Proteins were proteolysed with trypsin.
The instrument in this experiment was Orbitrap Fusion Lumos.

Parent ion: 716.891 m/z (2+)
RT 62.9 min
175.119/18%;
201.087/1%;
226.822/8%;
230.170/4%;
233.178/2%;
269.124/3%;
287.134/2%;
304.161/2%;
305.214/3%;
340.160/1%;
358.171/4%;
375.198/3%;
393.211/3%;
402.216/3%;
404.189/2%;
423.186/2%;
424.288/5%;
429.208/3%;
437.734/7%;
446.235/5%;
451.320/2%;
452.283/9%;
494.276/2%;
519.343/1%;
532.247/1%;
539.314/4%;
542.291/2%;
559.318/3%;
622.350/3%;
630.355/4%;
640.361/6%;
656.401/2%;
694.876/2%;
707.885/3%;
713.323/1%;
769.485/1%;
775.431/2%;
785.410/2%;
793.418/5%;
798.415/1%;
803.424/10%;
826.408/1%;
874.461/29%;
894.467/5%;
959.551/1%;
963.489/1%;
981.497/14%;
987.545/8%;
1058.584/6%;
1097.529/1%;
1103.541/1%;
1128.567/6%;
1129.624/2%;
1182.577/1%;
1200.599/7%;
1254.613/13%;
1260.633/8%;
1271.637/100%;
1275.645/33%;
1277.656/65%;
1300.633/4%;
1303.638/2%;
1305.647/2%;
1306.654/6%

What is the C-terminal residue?
R (arginine).

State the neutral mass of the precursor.
1431.767 Da, from (m/z − 1.00728) × 2.

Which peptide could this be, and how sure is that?
[+304.2071]-FSTYAIAAER 0.99

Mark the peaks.
175.119 y1, 287.134 y2-17, 304.161 y2, 305.214 whole tag, 358.171 y3-17, 375.198 y3, 423.186 internal STYA, 424.288 a1, 429.208 y4-17, 446.235 y4, 452.283 b1, 539.314 b2, 542.291 y5-17, 559.318 y5, 622.350 b3-18, 630.355 y6, 640.361 b3, 707.885 parent-18^2, 775.431 a4, 785.410 b4-18, 793.418 y7, 803.424 b4, 874.461 b5, 894.467 y8, 959.551 a6, 963.489 y9-18, 981.497 y9, 987.545 b6, 1058.584 b7, 1129.624 b8

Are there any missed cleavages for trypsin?
None.